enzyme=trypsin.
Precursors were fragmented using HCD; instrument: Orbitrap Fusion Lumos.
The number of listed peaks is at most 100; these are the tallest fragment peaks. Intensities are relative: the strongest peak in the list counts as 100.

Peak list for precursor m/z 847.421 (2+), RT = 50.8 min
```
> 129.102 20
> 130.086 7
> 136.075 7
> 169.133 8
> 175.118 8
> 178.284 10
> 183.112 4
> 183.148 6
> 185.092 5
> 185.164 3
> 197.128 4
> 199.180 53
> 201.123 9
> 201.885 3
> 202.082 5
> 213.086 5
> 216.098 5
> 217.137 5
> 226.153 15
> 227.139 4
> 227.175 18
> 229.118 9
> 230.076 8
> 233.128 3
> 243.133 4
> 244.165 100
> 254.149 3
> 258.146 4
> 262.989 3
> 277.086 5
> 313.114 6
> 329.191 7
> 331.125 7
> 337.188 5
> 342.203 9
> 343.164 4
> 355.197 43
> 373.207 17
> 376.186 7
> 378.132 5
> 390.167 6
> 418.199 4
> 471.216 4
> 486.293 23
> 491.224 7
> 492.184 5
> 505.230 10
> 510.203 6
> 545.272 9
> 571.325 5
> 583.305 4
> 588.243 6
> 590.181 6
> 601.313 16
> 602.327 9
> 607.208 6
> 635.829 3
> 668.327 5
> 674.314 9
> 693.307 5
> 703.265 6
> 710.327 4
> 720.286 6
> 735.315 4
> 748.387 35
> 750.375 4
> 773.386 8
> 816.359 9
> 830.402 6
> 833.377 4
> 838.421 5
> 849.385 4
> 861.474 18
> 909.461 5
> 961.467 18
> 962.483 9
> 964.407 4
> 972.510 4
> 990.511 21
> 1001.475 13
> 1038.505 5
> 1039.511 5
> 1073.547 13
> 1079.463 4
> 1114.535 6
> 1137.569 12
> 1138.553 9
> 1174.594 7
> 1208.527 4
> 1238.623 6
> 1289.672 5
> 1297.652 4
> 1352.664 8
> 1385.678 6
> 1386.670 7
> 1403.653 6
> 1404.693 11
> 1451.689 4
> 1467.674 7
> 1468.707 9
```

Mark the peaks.
244.165 is y2+ +PK | 373.207 is y3+ +E | 486.293 is y4+ +I | 601.313 is y5+ +D | 748.387 is y6+ +F | 861.474 is y7+ +I | 990.511 is y8+ +E | 1137.569 is y9+ +M[Oxidation] | 1352.664 is y11+ +NT | 1467.674 is y12+ +D | 227.175 is b2+ +LL | 342.203 is b3+ +D | 833.377 is b7+ | 1208.527 is b10+ +IFD | 129.102 is y1-H2O+ | 130.086 is y1-NH3+ | 226.153 is y2-H2O+ | 227.139 is y2-NH3+ | 355.197 is y3-H2O+ | 583.305 is y5-H2O+ | 972.510 is y8-H2O+ | 1073.547 is y9-CH4SO+ | 1174.594 is y10-CH4SO+ | 816.359 is b7-NH3+ | 199.180 is a2+ | 838.421 is p-H2O++ | 201.123 is LD-CO internal | 202.082 is DN-CO internal | 216.098 is NT internal | 229.118 is LD internal | 230.076 is DN internal | 243.133 is EI internal | 277.086 is M[Oxidation]E internal | 313.114 is DNT-H2O internal | 331.125 is DNT internal | 343.164 is LDN internal | 376.186 is IFD internal | 378.132 is TM[Oxidation]E internal | 390.167 is M[Oxidation]EI internal | 505.230 is EIFD internal

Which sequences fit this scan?
- LLDNTM[Oxidation]EIFDIEPK	99%